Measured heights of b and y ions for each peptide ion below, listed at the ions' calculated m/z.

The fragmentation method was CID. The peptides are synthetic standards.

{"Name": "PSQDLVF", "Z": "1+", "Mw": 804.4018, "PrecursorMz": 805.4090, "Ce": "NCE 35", "peak_list": [[313.151,14,"b3"],[428.178,27,"b4"],[541.262,37,"b5"],[621.324,1,"y5"],[640.330,100,"b6"]]}

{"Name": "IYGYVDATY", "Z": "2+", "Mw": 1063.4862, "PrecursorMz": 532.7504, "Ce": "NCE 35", "peak_list": [[182.081,56,"y1"],[277.155,8,"b2"],[283.129,19,"y2"],[354.166,17,"y3"],[469.193,72,"y4"],[497.239,22,"b4"],[568.261,25,"y5"],[596.308,97,"b5"],[711.335,28,"b6"],[782.372,28,"b7"],[788.346,11,"y7"],[883.420,100,"b8"]]}

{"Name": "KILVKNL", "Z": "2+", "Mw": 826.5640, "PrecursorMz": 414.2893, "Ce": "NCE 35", "peak_list": [[132.102,2,"y1"],[227.673,9,"b4^2+"],[242.186,13,"b2"],[246.145,16,"y2"],[293.700,2,"y5^2+"],[348.742,19,"b6^2+"],[350.242,3,"y6^2+"],[355.270,9,"b3"],[374.240,26,"y3"],[454.339,22,"b4"],[473.308,21,"y4"],[582.434,36,"b5"],[586.392,100,"y5"],[696.477,2,"b6"],[699.476,90,"y6"]]}

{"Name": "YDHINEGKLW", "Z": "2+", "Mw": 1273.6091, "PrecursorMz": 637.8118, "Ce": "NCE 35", "peak_list": [[205.097,22,"y1"],[279.098,1,"b2"],[316.674,3,"y5^2+"],[318.181,30,"y2"],[322.145,4,"b5^2+"],[373.695,3,"y6^2+"],[415.177,4,"b7^2+"],[416.156,33,"b3"],[430.237,3,"y7^2+"],[446.276,6,"y3"],[479.225,19,"b8^2+"],[498.767,67,"y8^2+"],[503.298,21,"y4"],[529.241,25,"b4"],[535.767,100,"b9^2+"],[556.280,15,"y9^2+"],[643.283,3,"b5"],[746.383,42,"y6"],[772.326,21,"b6"],[829.348,13,"b7"],[859.467,19,"y7"],[957.442,40,"b8"],[996.526,6,"y8"],[1070.526,30,"b9"]]}

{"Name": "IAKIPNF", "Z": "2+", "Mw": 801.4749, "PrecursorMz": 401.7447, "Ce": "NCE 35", "peak_list": [[166.086,15,"y1"],[185.128,32,"b2"],[280.129,3,"y2"],[313.223,6,"b3"],[319.205,12,"b6^2+"],[377.182,23,"y3"],[426.307,18,"b4"],[490.266,7,"y4"],[523.360,3,"b5"],[618.361,100,"y5"],[637.403,27,"b6"],[689.398,52,"y6"]]}

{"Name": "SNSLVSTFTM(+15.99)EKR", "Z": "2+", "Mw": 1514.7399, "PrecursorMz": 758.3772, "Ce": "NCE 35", "peak_list": [[289.114,5,"b3"],[303.214,15,"y2"],[402.198,8,"b4"],[432.257,2,"y3"],[464.731,2,"y7^2+"],[501.267,8,"b5"],[508.247,5,"y8^2+"],[557.782,10,"y9^2+"],[579.292,5,"y4"],[614.324,10,"y10^2+"],[657.840,22,"y11^2+"],[680.340,18,"y5"],[714.861,5,"y12^2+"],[827.408,20,"y6"],[928.456,22,"y7"],[1015.488,100,"y8"],[1114.556,38,"y9"],[1213.541,8,"b11"],[1227.640,2,"y10"]]}

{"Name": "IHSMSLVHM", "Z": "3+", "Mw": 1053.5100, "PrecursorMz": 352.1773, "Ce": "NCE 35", "peak_list": [[150.058,6,"y1"],[193.596,3,"y3^2+"],[235.115,5,"b4^2+"],[250.138,15,"y4^2+"],[251.150,12,"b2"],[278.631,15,"b5^2+"],[287.117,9,"y2"],[293.655,19,"y5^2+"],[335.173,67,"b6^2+"],[338.182,8,"b3"],[384.707,2,"b7^2+"],[386.186,100,"y3"],[402.691,2,"y7^2+"],[453.237,12,"b8^2+"],[469.223,12,"b4"],[471.220,4,"y8^2+"],[499.270,29,"y4"],[556.255,14,"b5"],[586.302,28,"y5"],[669.339,2,"b6"]]}